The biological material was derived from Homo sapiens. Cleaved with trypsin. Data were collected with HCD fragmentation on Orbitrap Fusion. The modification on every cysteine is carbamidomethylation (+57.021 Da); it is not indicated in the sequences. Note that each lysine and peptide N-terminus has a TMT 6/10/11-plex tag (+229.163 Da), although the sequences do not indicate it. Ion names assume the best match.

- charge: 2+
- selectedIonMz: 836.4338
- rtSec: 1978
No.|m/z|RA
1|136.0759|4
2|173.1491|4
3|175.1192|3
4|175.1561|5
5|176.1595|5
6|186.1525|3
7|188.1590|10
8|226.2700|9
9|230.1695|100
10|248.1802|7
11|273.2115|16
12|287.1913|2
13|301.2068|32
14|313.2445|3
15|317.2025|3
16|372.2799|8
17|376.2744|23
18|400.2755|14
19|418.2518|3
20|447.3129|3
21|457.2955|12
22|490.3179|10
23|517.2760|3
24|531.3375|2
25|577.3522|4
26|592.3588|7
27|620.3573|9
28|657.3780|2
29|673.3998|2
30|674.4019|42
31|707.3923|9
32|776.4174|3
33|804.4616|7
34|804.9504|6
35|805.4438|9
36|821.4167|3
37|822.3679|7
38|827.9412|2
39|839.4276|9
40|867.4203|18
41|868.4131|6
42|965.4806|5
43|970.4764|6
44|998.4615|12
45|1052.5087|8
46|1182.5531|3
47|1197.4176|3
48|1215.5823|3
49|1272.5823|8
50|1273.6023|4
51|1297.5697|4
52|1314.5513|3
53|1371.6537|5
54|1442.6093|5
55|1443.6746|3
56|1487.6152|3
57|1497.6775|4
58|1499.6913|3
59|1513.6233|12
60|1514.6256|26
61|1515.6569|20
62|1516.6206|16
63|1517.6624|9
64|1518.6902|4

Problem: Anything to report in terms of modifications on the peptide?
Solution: No modification to report.

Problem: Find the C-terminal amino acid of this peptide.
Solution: Lysine, K.

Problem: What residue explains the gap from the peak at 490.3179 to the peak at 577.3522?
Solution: Observed 87.0343, residue mass 87.0320, matched to serine (S).

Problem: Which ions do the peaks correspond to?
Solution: 376.2744 -> y(1), 490.3179 -> y(2), 577.3522 -> y(3), 674.4019 -> y(4), 805.4438 -> y(5), 965.4806 -> y(6), 1052.5087 -> y(7), 1215.5823 -> y(8), 1272.5823 -> y(9), 1371.6537 -> y(10), 301.2068 -> b(1), 400.2755 -> b(2), 457.2955 -> b(3), 620.3573 -> b(4), 707.3923 -> b(5), 867.4203 -> b(6), 998.4615 -> b(7), 1182.5531 -> b(9), 657.3780 -> y(4)-17, 273.2115 -> a(1), 372.2799 -> a(2), 839.4276 -> a(6), 136.0759 -> Y immonium, 230.1695 -> whole tag

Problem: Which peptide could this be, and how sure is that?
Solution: AVGYSCMPSNK
Chance of being right: 0.99
Lower-ranked matches: n/a

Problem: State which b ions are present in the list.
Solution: b1, b2, b3, b4, b5, b6, b7 and b9.

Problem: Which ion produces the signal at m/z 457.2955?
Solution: Peak at m/z 457.2955, assigned b(3): the first 3 residues (AVG), charge 1+.

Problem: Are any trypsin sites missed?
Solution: Missed cleavages: none.